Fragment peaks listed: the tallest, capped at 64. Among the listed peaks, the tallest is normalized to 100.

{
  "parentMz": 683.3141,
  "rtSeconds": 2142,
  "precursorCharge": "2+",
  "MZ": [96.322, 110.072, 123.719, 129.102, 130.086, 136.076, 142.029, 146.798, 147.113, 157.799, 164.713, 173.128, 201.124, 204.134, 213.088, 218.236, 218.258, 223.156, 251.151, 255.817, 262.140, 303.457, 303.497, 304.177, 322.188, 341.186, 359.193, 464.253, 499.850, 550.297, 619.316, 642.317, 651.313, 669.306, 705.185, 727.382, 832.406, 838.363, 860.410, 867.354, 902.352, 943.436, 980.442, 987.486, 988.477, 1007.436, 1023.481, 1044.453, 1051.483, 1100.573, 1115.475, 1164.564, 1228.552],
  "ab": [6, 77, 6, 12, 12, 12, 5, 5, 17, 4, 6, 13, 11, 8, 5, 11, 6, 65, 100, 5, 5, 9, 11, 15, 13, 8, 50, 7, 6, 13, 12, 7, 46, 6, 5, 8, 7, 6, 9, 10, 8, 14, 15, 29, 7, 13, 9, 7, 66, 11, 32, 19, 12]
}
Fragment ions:
| m/z | ion |
|---|---|
| 147.113 | y1 +K |
| 262.140 | y2 +D |
| 359.193 | y3 +P |
| 1115.475 | y9 |
| 1228.552 | y10 +L |
| 251.151 | b2 +HL |
| 322.188 | b3 +A |
| 550.297 | b5 +LD |
| 1007.436 | b8 +M[+15.9949]YM[+15.9949] |
| 129.102 | y1-H2O |
| 130.086 | y1-NH3 |
| 341.186 | y3-H2O |
| 867.354 | y7-CH4SO |
| 980.442 | y8-CH4SO |
| 1051.483 | y9-CH4SO |
| 1164.564 | y10-CH4SO |
| 304.177 | b3-H2O |
| 943.436 | b8-CH4SO |
| 223.156 | a2 |
| 651.313 | parent-CH4SO^2 |
| 213.088 | PD internal |
| 110.072 | imm(H) |
| 136.076 | imm(Y) |
Best match: HLALDM[+15.9949]YM[+15.9949]PDK
Estimated probability: 99%
Next best: none found
Modifications: oxidation on M6 and oxidation on M8
Elemental formula: C59H92N14O19S2
Precursor error: +2.3 ppm
Share of listed intensity explained: 71%
Cleavages seen: 7 of 10
Protein: Large ribosomal subunit protein uL6 (RpL9, P50882)
Location: 40-50
Measured neutral mass: 1364.614 Da

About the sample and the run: Sample organism: Drosophila melanogaster. The study examines how synthetic foldamers that mimic double-stranded DNA affect the chromatin-bound proteome, with a focus on interference with the origin recognition complex. Drosophila cells were grown with 10 µM foldamer or without foldamer for 48 h, then separated into subcellular fractions for proteomic comparison. Experimental condition: material: cultured cells; medium: Schneider's Drosophila medium; time: 48 h. Protein cleavage by trypsin. Instrument and fragmentation method: Q Exactive HF, HCD.